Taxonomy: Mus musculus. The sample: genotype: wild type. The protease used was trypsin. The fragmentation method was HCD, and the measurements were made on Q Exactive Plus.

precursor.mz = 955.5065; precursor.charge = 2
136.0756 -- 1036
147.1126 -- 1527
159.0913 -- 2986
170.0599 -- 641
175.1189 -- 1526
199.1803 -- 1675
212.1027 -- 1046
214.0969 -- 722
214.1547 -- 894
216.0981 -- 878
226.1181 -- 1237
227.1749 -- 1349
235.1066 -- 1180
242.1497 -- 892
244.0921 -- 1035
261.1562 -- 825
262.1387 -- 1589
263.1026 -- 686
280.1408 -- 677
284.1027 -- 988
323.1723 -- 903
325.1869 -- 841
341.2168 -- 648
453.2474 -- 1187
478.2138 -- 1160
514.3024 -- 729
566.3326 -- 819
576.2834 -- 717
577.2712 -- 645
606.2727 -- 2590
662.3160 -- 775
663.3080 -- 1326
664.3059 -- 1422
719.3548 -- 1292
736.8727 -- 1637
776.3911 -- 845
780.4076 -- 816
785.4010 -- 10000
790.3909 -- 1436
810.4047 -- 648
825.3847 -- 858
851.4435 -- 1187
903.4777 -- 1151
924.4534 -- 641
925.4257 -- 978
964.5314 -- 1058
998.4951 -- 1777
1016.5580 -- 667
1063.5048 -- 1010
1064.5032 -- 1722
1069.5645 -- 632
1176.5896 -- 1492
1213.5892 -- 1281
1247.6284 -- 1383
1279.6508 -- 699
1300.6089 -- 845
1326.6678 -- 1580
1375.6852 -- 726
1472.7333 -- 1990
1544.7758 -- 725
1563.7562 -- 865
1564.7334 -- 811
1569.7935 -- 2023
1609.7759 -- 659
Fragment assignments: 147.1126 [y(1)]; 262.1387 [y(2)]; 478.2138 [y(4)]; 606.2727 [y(6)]; 719.3548 [y(7)]; 790.3909 [y(8)]; 903.4777 [y(9)]; 1016.5580 [y(10)]; 1176.5896 [y(11)]; 1247.6284 [y(12)]; 1375.6852 [y(13)]; 1472.7333 [y(14)]; 736.8727 [y(14)^2]; 1569.7935 [y(15)]; 785.4010 [y(15)^2]; 227.1749 [b(2)]; 341.2168 [b(3)]; 776.3911 [y(15)-H2O^2]; 199.1803 [a(2)]; 212.1027 [internal NP]; 216.0981 [internal GAS]; 226.1181 [internal PQ]; 242.1497 [internal AIG]; 323.1723 [internal PPQ]; 325.1869 [internal INP]
ID: IINPPQAC[+57.0215]ILAIGASEDK - secure, 99%
Modified residues: carbamidomethylation on C8
Matched intensity: 51%
Bonds covered: 14 of 17
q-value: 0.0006
From protein: Dihydrolipoyllysine-residue acetyltransferase component of pyruvate dehydrogenase complex, mitochondrial (Dlat, Q8BMF4)
Protein positions: 574-591